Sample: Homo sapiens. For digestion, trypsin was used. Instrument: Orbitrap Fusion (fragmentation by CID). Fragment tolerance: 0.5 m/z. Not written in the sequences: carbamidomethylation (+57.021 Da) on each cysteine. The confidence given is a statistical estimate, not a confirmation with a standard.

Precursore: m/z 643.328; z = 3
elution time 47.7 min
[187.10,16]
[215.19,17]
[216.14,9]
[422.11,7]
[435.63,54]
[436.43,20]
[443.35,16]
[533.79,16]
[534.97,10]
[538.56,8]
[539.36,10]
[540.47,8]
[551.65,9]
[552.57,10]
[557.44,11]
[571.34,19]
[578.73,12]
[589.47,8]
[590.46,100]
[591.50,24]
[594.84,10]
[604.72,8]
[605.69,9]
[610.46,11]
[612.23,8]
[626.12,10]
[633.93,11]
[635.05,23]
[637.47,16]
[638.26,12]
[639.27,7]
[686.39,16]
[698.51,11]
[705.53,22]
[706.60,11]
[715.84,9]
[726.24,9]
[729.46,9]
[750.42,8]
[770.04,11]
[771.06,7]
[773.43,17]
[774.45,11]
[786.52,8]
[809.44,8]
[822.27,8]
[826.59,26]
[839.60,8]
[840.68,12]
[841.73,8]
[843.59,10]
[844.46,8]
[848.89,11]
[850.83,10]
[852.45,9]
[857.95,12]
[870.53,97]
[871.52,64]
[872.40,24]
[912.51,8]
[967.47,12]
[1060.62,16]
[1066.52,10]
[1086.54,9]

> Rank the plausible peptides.
1) TIATGLGTQSQPSDGAPQAK, almost certain, 99%

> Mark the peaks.
187.10 a2, 215.19 b2, 435.63 y9^2+, 443.35 y4, 539.36 b6-18, 557.44 b6, 571.34 y6, 637.47 p-18^3+, 686.39 y7, 773.43 y8, 774.45 y8 iso1, 822.27 y17^2+, 843.59 b9, 852.45 y9-18, 870.53 y9, 871.52 y9 iso1, 912.51 b10-18

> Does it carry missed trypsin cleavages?
It has none.